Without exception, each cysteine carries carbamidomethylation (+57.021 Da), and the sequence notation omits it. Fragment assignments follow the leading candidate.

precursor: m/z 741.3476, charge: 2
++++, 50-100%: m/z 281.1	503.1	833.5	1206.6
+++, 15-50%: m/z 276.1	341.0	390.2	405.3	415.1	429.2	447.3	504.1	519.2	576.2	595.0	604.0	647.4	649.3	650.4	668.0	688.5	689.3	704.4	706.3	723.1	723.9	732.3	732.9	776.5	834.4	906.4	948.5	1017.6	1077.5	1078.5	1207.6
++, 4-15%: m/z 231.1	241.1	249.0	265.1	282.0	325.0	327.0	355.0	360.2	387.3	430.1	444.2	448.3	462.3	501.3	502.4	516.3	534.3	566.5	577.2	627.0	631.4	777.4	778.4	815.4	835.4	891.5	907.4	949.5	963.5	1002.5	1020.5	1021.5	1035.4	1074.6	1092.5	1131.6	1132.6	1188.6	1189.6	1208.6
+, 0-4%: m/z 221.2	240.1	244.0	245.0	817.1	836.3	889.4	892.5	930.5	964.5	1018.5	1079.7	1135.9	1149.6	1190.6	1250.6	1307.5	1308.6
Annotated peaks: none
Suggested sequence: unknown
Measured neutral mass: 1480.681 Da

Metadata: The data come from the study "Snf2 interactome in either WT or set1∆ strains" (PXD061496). Biological source: Saccharomyces cerevisiae. The study asks whether the histone H3K4 methyltransferase complex SET1C/COMPASS interacts with and methylates the SWI/SNF remodeler subunit Snf2 in vivo. GFP-tagged Snf2 was affinity-purified with GFP nanobodies from wild-type and set1 deletion yeast strains (three biological replicates each, plus untagged controls), and co-purifying proteins and modifications were identified by LC-MS/MS. Sample details: material: Snf2-GFP affinity purification; extract: GFP nanobody pull-down, in-gel trypsin digest. Proteolysis was carried out with trypsin. The spectra were recorded on Orbitrap Fusion. Expect fragment mass errors of up to 0.5 m/z.